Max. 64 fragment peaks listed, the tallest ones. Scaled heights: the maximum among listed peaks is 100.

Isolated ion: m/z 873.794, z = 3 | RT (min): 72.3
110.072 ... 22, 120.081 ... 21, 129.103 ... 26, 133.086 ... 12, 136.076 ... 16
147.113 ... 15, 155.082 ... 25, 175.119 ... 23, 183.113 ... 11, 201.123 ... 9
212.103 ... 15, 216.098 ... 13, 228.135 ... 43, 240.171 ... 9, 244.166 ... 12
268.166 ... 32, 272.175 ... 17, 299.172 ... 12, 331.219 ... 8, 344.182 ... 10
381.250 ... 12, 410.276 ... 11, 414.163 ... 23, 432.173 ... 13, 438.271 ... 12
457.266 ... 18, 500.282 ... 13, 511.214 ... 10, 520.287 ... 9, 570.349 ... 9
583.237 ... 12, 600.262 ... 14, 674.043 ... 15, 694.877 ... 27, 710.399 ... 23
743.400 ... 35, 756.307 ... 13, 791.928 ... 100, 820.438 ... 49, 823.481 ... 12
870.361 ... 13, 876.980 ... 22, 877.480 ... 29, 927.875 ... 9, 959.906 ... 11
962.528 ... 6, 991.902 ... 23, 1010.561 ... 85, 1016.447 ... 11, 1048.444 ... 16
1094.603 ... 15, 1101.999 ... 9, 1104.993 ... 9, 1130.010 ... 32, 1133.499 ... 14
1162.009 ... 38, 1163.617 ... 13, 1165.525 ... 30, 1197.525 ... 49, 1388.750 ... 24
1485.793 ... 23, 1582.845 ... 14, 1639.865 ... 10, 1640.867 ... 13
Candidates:
1. QSTN[Deamidated]PAPGILGPPPPSFHLGGPAVGPR (probable, 85%)
2. Q[Deamidated]STNPAPGILGPPPPSFHLGGPAVGPR (unlikely, 5%)
The fragments leave the site open.
Formula: C119H183N33O34; Share of listed intensity explained: 60%; Cleavages seen: 12 of 26; Source protein: Matrin-3 (MATR3, P43243); Organism: Homo sapiens
Peak annotations (best match): 110.07 imm(H), 120.08 imm(F), 155.08 PG internal, 175.12 y1, 212.10 GGP internal, 216.10 b2, 228.14 LGG internal, 268.17 PGI internal, 272.18 y2, 381.25 PGIL internal, 414.16 b4-H2O, 432.17 b4, 438.27 PGILG internal, 511.21 b5-H2O, 583.24 b6-NH3, 600.26 b6, 694.88 y14²⁺, 710.40 y8, 743.40 y15²⁺, 791.93 y16²⁺, 820.44 y17²⁺, 823.48 y9, 876.98 y18²⁺, 877.48 y18²⁺ isotope, 1010.56 y21²⁺, 1094.60 y23²⁺, 1388.75 y14, 1485.79 y15, 1582.85 y16, 1639.87 y17, 1640.87 y17 isotope

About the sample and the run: The sample derives from Homo sapiens. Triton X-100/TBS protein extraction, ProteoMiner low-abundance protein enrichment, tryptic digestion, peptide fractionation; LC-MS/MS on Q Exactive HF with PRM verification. The sample: material: kidney tissue; method: LC-MS/MS, Q Exactive HF. Fragmentation mode: HCD.